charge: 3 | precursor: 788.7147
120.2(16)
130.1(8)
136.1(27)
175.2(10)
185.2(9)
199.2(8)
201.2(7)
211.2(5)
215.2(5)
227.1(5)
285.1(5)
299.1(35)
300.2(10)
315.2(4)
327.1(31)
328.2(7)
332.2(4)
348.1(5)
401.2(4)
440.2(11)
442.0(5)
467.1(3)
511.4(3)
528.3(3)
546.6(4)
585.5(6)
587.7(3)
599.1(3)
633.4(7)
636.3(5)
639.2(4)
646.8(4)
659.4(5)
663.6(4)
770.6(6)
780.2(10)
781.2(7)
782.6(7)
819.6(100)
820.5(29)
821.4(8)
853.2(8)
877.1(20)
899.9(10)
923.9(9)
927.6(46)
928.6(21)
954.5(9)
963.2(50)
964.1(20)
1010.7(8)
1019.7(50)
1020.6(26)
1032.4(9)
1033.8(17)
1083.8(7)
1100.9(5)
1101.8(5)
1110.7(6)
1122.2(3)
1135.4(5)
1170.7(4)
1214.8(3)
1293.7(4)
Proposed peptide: YYLATDPMSGAVFLSDTNSRR - near certain, 99%
Monoisotopic mass: 2363.1216 Da | Intensity explained: 53% | Species: Mus musculus
Labelled peaks: 120.2 immonium F | 136.1 immonium Y | 175.2 y1 | 299.1 a2 | 327.1 b2 | 401.2 y3-NH3 | 440.2 b3 | 511.4 b4 | 819.6 y15^2 | 877.1 y16^2 | 927.6 y17^2 | 963.2 y18^2 | 1010.7 y19-H2O^2 | 1019.7 y19^2 | 1170.7 b11

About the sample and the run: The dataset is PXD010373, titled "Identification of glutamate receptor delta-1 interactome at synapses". The sample under study is from Mus musculus. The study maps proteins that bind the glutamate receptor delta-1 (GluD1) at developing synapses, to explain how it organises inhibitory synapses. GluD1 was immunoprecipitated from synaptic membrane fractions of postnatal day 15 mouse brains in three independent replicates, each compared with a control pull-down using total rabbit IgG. Conditions of this sample: strain: Swiss; material: brain synaptic membrane fraction; time: postnatal day 15; extract: immunoprecipitation, on-bead tryptic digest. The protease here was trypsin. Instrument = Orbitrap Fusion Lumos; fragmentation = HCD. Low-resolution MS/MS; allow 0.5 m/z on fragment masses.